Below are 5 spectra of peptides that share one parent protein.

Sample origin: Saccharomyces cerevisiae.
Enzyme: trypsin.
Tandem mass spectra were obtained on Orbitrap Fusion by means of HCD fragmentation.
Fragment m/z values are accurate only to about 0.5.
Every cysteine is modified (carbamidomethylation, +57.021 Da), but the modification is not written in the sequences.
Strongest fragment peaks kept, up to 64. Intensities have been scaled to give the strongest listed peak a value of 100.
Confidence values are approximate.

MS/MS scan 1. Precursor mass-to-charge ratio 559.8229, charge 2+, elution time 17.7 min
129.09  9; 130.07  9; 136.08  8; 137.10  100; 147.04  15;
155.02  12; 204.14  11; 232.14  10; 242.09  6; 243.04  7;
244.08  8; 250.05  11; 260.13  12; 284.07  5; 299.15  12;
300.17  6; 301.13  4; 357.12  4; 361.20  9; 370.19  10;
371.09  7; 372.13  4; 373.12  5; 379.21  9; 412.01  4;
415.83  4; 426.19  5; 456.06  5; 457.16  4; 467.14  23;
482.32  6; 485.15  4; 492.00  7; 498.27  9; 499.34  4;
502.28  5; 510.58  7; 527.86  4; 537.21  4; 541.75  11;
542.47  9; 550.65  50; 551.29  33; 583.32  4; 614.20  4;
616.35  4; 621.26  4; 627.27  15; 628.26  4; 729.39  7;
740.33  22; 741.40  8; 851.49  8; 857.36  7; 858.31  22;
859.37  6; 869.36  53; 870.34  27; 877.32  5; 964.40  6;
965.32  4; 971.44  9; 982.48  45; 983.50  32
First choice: K[+8.0142]LELEQAGSK[+8.0142] [high]
Peak annotations: 137.10 y1-18; 869.36 y8; 550.65 parent-18(2+); 982.48 y9; 983.50 y9 iso1; 870.34 y8 iso1; 740.33 y7; 627.27 y6; 155.02 y1; 299.15 y3; 250.05 b2 or y5(2+); 232.14 b2-18; 370.19 y4; 498.27 y5; 361.20 b3-18; 379.21 b3; 741.40 y7 iso1; 242.09 y2; 877.32 b8; 621.26 b5; 628.26 y6 iso1

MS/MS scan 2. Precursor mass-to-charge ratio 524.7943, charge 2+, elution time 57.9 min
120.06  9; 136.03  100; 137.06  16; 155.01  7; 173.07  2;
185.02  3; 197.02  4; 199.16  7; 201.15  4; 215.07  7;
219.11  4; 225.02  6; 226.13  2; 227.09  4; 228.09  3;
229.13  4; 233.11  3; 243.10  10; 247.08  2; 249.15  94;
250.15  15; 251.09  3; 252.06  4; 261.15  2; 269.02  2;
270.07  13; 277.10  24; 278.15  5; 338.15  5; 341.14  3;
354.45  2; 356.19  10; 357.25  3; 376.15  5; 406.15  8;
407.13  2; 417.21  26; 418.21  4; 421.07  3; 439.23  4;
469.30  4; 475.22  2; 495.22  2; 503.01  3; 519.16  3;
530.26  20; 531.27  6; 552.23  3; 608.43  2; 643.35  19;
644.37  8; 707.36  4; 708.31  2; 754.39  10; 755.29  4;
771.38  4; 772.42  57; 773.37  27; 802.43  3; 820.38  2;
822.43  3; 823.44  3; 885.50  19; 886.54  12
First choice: YLEILFDK[+8.0142] [high]
Peak annotations: 249.15 a2; 772.42 y6; 773.37 y6 iso1; 417.21 y3; 277.10 b2; 530.26 y4; 643.35 y5; 885.50 y7; 270.07 y2; 886.54 y7 iso1; 754.39 y6-18; 120.06 immonium F; 406.15 b3; 644.37 y5 iso1; 155.01 y1; 531.27 y4 iso1; 252.06 y2-18; 418.21 y3 iso1; 519.16 b4; 407.13 b3 iso1

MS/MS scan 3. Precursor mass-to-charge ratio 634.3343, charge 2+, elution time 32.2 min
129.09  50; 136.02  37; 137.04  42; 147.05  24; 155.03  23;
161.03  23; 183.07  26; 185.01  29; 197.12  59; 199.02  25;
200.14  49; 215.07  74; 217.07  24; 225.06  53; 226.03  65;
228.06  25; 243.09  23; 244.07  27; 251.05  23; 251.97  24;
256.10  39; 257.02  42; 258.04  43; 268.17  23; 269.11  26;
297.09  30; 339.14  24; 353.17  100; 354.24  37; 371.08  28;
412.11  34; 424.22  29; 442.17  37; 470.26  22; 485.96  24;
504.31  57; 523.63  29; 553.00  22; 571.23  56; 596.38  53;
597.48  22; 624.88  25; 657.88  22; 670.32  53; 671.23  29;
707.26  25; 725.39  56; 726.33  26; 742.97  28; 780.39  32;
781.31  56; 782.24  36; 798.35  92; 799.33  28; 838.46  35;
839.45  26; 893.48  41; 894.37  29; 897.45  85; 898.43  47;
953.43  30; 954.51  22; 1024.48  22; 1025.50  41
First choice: ELQVQVEESAK[+8.0142] [high]
Peak annotations: 353.17 b3-18; 798.35 y7; 897.45 y8; 215.07 a2; 226.03 y2; 571.23 y5; 670.32 y6; 225.06 b2-18; 898.43 y8 iso1; 137.04 y1-18; 1025.50 y9; 442.17 y4; 424.22 y4-18; 671.23 y6 iso1; 799.33 y7 iso1; 371.08 b3; 243.09 b2; 155.03 y1; 470.26 b4; 1024.48 b9-18

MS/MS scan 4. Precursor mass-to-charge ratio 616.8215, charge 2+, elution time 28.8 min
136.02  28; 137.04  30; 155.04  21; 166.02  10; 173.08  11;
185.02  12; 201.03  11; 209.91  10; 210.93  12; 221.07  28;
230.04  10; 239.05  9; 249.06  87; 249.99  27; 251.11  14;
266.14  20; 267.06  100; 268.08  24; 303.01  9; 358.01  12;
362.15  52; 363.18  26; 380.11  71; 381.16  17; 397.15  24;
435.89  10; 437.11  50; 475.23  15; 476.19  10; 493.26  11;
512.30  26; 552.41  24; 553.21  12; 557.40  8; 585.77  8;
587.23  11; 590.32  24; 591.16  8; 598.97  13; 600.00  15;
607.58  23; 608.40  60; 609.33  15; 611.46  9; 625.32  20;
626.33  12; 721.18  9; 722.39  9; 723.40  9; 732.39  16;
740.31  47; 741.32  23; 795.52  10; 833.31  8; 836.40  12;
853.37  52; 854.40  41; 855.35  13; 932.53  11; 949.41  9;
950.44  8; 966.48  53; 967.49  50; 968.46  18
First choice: EHLIDIDNQK[+8.0142] [high]
Peak annotations: 267.06 b2; 249.06 b2-18; 380.11 b3; 966.48 y8; 362.15 b3-18; 853.37 y7; 740.31 y6; 137.04 y1-18; 512.30 y4; 552.41 y9(2+); 590.32 b5-18; 397.15 y3; 741.32 y6 iso1; 155.04 y1; 625.32 y5; 266.14 y2-17; 381.16 b3 iso1; 475.23 b4-18; 836.40 b7; 493.26 b4; 239.05 a2; 949.41 y8-17; 591.16 b5-18 iso1

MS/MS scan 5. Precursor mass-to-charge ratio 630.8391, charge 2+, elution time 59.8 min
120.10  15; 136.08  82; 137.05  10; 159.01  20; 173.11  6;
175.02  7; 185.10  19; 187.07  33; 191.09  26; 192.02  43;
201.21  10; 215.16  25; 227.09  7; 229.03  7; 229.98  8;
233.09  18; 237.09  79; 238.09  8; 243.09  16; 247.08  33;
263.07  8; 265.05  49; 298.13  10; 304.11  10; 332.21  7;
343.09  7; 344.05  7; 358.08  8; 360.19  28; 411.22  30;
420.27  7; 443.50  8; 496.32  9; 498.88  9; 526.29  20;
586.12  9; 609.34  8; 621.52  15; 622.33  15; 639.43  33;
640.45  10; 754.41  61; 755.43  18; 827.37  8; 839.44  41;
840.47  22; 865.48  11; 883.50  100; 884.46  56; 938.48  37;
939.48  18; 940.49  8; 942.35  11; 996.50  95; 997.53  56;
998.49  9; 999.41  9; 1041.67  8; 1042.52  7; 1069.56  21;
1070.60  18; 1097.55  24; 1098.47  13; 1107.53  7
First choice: YTIEDIDILR[+10.0083] [high]
Peak annotations: 883.50 y7; 996.50 y8; 237.09 a2; 754.41 y6; 997.53 y8 iso1; 884.46 y7 iso1; 265.05 b2; 639.43 y5; 247.08 b2-18; 411.22 y3; 360.19 b3-18; 1097.55 y9; 526.29 y4; 185.10 y1; 755.43 y6 iso1; 1098.47 y9 iso1; 865.48 y7-18; 640.45 y5 iso1; 298.13 y2; 498.88 y8(2+)

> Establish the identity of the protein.
Myosin-2 (MYO2, P19524).